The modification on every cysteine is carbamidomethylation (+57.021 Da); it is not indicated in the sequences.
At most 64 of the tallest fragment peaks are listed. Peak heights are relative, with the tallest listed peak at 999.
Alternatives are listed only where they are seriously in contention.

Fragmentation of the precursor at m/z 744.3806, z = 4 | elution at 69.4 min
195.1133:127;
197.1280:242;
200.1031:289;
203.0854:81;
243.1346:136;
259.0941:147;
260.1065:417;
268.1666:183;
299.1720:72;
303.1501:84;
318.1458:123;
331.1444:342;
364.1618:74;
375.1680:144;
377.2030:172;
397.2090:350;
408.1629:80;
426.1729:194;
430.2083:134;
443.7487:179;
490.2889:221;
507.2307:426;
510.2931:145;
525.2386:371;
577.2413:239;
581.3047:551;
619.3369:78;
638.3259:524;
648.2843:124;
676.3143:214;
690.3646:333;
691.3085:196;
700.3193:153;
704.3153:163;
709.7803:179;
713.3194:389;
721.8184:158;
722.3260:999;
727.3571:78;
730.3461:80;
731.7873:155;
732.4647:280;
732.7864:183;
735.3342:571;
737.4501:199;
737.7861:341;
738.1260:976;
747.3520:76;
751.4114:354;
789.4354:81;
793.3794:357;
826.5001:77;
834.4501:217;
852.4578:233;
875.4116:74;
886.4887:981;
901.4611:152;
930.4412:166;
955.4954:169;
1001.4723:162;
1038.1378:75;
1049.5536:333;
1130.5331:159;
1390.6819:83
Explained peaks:
y3 +TEK 377.2030
y4 +I 490.2889
y5 +E 619.3369
y6 +A 690.3646
y7 +V 789.4354
y8 +P 886.4887
y8++ 443.7487
y9 +Y 1049.5536
b4 426.1729
b5 +V 525.2386
b6 +I 638.3259
b7 +I 751.4114
b8 +T 852.4578
b4-H2O 408.1629
b5-H2O 507.2307
b8-H2O 834.4501
int(GMA) 260.1065
int(PVA) 268.1666
int(VAQ) 299.1720
int(PGY) 318.1458
int(PGYG) 375.1680
int(PVAE) 397.2090
int(PVAEI) 510.2931
int(PGYGMA) 577.2413
Plausible peptides:
1. NSHSVIITPGYGMAVAQAQYPVAEITEK 90%
PTMs: none
Formula: C132H208N34O42S
Calculated monoisotopic mass: 2973.4906 Da
Precursor error: +0.9 ppm
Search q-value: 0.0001
Neutral mass: 2973.493 Da
Stretches of unproven order: N1-S4, P9-Q19, T26-K28

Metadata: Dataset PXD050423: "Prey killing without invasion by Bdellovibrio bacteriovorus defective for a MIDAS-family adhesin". Sample details: organism: Escherichia coli prey with Bdellovibrio bacteriovorus predator; strain: B. bacteriovorus HD100 Δbd0875 on E. coli S17-1; material: empty bdelloplasts enriched by Percoll gradient; genotype: predator deletion of bd0875 (MIDAS adhesin). The sample was digested using trypsin. Acquisition details: instrument Q Exactive, fragmentation HCD.